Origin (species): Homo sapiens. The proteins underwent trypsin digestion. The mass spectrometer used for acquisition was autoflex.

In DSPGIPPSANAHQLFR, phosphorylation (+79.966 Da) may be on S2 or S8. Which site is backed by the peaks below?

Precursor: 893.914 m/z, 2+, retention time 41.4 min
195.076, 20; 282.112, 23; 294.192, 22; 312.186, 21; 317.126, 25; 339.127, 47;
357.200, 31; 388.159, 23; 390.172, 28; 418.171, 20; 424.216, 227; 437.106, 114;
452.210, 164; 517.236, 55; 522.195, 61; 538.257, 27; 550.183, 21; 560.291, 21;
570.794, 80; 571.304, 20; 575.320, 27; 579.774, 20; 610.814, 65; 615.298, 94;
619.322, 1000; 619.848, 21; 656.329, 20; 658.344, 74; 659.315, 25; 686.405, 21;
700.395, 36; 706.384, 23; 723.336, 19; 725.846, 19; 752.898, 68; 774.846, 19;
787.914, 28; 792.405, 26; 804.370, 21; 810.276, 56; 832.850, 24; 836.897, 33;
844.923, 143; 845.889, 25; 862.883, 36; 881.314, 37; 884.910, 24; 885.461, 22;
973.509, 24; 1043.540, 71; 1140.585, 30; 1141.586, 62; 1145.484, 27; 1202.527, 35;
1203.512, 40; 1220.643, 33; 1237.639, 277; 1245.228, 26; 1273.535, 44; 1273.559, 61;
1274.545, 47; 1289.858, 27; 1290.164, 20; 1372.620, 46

It sits on S2: DS(ph)PGIPPSANAHQLFR. There is a fit between b4 at 437.106, y11(2+) at 619.322 and y11 at 1237.639 and S2, and none between b4 at 437.106, y11(2+) at 619.322 and y11 at 1237.639 and S8.

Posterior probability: 99%
Explained peaks: 700.395 = y5 | 885.461 = y7 | 1043.540 = y9 | 1140.585 = y10 | 570.794 = y10(2+) | 1237.639 = y11 | 619.322 = y11(2+) | 752.898 = y14(2+) | 437.106 = b4 | 550.183 = b5 | 610.814 = y11-17(2+) | 282.112 = b3-98 | 339.127 = b4-98 | 452.210 = b5-98 | 804.370 = b9-98 | 522.195 = a5 | 844.923 = prec-98(2+) | 884.910 = prec-18(2+) | 538.257 = internal PPSANA